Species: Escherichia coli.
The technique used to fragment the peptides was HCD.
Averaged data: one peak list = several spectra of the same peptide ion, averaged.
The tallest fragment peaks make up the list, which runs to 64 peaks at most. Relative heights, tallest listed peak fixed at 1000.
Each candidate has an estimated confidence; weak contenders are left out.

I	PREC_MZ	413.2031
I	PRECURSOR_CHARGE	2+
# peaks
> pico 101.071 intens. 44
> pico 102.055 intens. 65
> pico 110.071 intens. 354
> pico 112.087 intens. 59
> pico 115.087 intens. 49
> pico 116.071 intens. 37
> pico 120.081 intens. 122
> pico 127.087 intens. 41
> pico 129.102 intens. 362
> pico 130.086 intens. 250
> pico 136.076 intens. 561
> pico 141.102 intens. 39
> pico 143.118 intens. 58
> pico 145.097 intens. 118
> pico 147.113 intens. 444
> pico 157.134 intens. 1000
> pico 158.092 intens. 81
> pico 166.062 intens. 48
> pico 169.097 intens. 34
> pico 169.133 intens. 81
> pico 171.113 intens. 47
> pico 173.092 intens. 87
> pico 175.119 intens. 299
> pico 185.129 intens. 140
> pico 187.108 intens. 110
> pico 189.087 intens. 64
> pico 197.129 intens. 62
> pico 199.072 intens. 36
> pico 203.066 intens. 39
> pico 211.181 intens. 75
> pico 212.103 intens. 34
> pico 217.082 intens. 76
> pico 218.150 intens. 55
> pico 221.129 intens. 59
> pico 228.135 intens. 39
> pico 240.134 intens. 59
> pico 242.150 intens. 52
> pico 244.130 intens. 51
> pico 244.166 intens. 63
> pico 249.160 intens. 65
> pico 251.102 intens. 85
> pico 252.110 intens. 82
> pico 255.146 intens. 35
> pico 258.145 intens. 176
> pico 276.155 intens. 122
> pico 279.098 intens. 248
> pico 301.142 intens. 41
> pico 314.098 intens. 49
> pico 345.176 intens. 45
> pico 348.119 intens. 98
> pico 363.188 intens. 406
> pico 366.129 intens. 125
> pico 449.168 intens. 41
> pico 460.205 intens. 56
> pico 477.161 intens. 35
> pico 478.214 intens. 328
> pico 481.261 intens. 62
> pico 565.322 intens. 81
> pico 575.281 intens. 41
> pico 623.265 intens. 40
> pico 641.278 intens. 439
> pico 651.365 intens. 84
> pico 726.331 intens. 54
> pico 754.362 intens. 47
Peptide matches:
  ALYDSEK	0.99
Modifications: none
Chemical formula: C36H56N8O14
Bond coverage: 6 of 6
From protein: Asparagine synthetase B [glutamine-hydrolyzing] (asnB, P22106)
Residues: 125-131
Taxon: Escherichia coli
Peak annotations: a2+ (157.13) | imm Y (136.08) | y1+ (147.11) | y5+ (641.28) | y3+ (363.19) | y1-H2O+ (129.10) | y4+ (478.21) | y1-NH3+ (130.09) | internal-YD (279.10) | y2-H2O+ (258.15) | b2+ (185.13) | internal-YDS (366.13) | y2+ (276.16) | internal-YDS-H2O (348.12) | internal-YD-CO (251.10) | internal-SE (217.08) | imm E (102.06) | internal-SE-CO (189.09) | y4-H2O+ (460.21) | y6+ (754.36) | y3-H2O+ (345.18) | y5-H2O+ (623.27) | internal-DS (203.07) | internal-SE-H2O (199.07)